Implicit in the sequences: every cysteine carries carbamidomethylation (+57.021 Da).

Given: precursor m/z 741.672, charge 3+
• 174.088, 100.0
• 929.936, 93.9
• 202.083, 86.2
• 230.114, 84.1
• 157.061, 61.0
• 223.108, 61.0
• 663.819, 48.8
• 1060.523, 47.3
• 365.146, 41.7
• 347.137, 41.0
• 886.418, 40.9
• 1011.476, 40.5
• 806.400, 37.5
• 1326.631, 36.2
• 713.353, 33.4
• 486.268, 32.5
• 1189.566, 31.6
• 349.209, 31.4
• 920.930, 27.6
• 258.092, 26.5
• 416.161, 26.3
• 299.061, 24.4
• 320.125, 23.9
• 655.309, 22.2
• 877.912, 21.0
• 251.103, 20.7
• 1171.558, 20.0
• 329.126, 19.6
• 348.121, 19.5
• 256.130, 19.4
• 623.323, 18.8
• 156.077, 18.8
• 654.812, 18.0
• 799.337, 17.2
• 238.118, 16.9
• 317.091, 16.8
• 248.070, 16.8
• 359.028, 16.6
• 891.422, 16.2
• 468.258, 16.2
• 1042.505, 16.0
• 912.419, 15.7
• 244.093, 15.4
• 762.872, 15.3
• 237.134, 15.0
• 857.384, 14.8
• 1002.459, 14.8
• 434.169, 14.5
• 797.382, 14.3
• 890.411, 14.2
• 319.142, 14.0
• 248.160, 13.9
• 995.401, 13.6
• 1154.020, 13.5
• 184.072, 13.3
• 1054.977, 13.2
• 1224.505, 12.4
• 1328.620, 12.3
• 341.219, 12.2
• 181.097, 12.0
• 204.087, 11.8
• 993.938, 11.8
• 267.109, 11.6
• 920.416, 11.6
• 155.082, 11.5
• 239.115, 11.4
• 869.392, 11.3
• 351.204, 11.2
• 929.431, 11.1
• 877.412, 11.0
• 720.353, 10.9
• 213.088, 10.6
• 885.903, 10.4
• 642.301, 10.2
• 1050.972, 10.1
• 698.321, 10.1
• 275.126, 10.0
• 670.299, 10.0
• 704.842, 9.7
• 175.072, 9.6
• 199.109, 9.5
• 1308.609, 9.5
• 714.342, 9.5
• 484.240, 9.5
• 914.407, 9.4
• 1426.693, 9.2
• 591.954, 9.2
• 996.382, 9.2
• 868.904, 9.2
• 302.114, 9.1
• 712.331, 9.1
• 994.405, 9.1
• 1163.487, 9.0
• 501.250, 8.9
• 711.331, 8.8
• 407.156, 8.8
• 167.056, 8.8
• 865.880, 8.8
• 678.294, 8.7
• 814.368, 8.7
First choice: NSYSCSVVHEGLH(+15.99)NHHTTK (confidence 0.70)
Matched peaks:
m/z 174.088: a2
m/z 184.072: b2-H2O
m/z 202.083: b2
m/z 223.108: internal SY-CO
m/z 237.134: internal VH
m/z 239.115: internal HT
m/z 248.070: internal SC
m/z 248.160: y2
m/z 251.103: internal SY
m/z 267.109: internal HE
m/z 275.126: internal HH
m/z 347.137: b3-H2O
m/z 348.121: b3-NH3
m/z 349.209: y3
m/z 365.146: b3
m/z 434.169: b4-H2O
m/z 468.258: y4-H2O
m/z 486.268: y4
m/z 623.323: y5
m/z 654.812: y11-H2O 2+
m/z 655.309: y11-NH3 2+
m/z 663.819: y11 2+
m/z 704.842: y12-NH3 2+
m/z 713.353: y12 2+
m/z 720.353: y6-NH3
m/z 806.400: y14 2+
m/z 877.412: y15-H2O 2+
m/z 877.912: y15-NH3 2+
m/z 886.418: y15 2+
m/z 890.411: y7
m/z 920.930: y16-H2O 2+
m/z 929.936: y16 2+
m/z 1002.459: y17-H2O 2+
m/z 1011.476: y17 2+
m/z 1042.505: y9-H2O
m/z 1054.977: y18 2+
m/z 1060.523: y9
m/z 1163.487: b10
m/z 1171.558: y10-H2O
m/z 1189.566: y10
m/z 1308.609: y11-H2O
m/z 1326.631: y11

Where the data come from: Proteolysis was carried out with trypsin. The measurements used Q Exactive HF as the mass spectrometer and HCD for fragmentation.